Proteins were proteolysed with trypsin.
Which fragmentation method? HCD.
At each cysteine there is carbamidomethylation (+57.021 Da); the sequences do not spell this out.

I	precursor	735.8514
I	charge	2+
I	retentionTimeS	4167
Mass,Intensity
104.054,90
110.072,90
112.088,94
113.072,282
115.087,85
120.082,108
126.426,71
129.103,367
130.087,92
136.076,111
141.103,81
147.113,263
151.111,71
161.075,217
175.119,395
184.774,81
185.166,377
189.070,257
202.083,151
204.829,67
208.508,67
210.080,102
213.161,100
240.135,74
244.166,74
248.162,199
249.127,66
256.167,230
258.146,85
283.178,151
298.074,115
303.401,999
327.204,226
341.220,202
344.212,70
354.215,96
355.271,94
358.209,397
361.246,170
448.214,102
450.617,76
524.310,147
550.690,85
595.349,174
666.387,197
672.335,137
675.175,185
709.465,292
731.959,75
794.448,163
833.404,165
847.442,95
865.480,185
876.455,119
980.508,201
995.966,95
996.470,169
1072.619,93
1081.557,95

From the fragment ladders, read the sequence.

The precursor at m/z 735.8514, charge 2+, has a neutral mass of 1469.688 Da.

y ions in order from the C-terminus, measured from water plus a proton (19.018):
y1 147.113: +128.095 = K
y2 248.162: +101.049 = T
y3 361.246: +113.084 = L/I
y4 524.310: +163.064 = Y
y5 595.349: +71.039 = A
y6 666.387: +71.038 = A
y7 794.448: +128.061 = Q
y8 865.480: +71.032 = A
y9 980.508: +115.028 = D
y10 1081.557: +101.049 = T
Last y ion to MH+: 389.14 = residues not identified by this step

These steps get as far as <gap 389.14>TDAQAAYLTK, leaving the gaps open. L stands for leucine or isoleucine, which have the same mass.

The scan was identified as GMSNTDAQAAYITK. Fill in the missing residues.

GMSN weighs 389.137, for the gap of 389.14.
Its calculated mass is 1469.682 Da, and the precursor gives 1469.688.

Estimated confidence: 99%
Explained peaks: 147.113 y1 +K, 248.162 y2 +T, 361.246 y3 +I, 524.310 y4 +Y, 595.349 y5 +A, 666.387 y6 +A, 794.448 y7 +Q, 865.480 y8 +A, 980.508 y9 +D, 1081.557 y10 +T, 189.070 b2 +GM, 129.103 y1-H2O, 130.087 y1-NH3, 161.075 a2, 104.054 immonium M, 136.076 immonium Y